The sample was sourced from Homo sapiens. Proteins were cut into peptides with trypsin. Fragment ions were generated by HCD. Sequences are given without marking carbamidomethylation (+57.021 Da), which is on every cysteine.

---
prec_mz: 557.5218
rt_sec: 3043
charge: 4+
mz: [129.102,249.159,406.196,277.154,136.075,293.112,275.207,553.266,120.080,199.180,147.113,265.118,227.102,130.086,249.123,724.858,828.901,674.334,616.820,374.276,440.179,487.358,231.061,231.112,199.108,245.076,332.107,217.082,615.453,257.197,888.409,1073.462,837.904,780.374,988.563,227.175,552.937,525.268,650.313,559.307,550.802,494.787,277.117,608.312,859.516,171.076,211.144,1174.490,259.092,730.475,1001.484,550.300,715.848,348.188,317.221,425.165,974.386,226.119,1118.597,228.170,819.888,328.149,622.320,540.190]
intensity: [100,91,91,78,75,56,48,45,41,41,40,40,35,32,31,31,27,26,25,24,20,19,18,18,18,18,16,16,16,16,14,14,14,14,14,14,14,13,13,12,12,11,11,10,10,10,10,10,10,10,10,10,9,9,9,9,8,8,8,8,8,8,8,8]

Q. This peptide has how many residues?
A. Length: 18 residues.

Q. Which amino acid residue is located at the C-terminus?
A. It is lysine (K).

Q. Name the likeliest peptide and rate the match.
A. IYEFPETDDEEEN[+0.9840]KLVKK (prob. 0.99)

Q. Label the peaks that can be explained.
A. 120.080 is immonium F, 129.102 is y1-H2O, 130.086 is y1-NH3, 136.075 is immonium Y, 147.113 is y1, 199.108 is internal PE-CO, 217.082 is internal TD, 227.102 is internal PE, 228.170 is internal VK, 231.061 is internal DD, 245.076 is internal DE, 249.123 is internal EF-CO, 249.159 is a2, 257.197 is y2-H2O, 259.092 is internal EE, 265.118 is internal YE-CO, 275.207 is y2, 277.117 is internal EF, 277.154 is b2, 293.112 is internal YE, 328.149 is internal PET, 332.107 is internal TDD, 374.276 is y3, 406.196 is b3, 440.179 is internal YEF, 487.358 is y4, 494.787 is y8 2+, 525.268 is a4, 550.300 is y9-H2O 2+, 550.802 is y9-H2O 2+ isotope, 553.266 is b4, 559.307 is y9 2+, 608.312 is y10-NH3 2+, 615.453 is y5, 616.820 is y10 2+, 622.320 is a5, 650.313 is b5, 674.334 is y11 2+, 715.848 is y12-H2O 2+, 724.858 is y12 2+, 730.475 is y6, 780.374 is y13-H2O 2+, 828.901 is y14-H2O 2+, 837.904 is y14 2+, 859.516 is y7, 988.563 is y8

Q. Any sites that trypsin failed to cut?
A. 2 missed, following K14 and K17.

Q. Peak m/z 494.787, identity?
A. m/z 494.787 = y8 2+; the last 8 residues (EENKLVKK), charge 2+.

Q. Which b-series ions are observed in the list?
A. b2, b3, b4 and b5.

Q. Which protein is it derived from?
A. Septin-7 (SEPTIN7, Q16181), residues 222 to 239.